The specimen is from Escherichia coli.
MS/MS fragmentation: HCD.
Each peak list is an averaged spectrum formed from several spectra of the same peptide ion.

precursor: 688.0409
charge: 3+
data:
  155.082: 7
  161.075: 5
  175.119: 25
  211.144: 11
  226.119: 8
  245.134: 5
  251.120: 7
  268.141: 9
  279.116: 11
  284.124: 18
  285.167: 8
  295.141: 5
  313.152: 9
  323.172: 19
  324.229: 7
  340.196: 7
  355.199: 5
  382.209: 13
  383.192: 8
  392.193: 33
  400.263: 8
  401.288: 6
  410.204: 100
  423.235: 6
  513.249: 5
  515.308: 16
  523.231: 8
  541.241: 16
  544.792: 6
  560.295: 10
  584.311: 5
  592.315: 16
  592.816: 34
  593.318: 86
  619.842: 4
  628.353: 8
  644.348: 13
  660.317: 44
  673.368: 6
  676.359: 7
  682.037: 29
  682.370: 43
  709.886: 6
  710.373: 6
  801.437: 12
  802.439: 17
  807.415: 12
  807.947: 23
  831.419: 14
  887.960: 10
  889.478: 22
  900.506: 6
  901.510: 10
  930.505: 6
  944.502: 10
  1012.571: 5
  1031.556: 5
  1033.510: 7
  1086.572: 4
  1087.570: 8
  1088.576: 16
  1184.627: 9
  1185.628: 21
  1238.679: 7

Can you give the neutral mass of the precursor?
2061.101 Da. Working: subtract the proton mass 1.00728 from the m/z, then multiply by 3.

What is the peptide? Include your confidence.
{"QRYPVYPETERLEIIR": "very high"}

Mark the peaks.
175.119: y1
401.288: y3
400.263: y6++
515.308: y8++
628.353: y10++
709.886: y11++
807.947: y13++
889.478: y14++
593.318: y14+++
285.167: b2
644.348: b5
807.415: b6
1033.510: b8
831.419: b13++
887.960: b14++
944.502: b15++
1012.571: y8-NH3
1238.679: y10-NH3
619.842: y10-NH3++
268.141: b2-NH3
682.037: p-H2O+++
682.370: p-NH3+++
1031.556: p++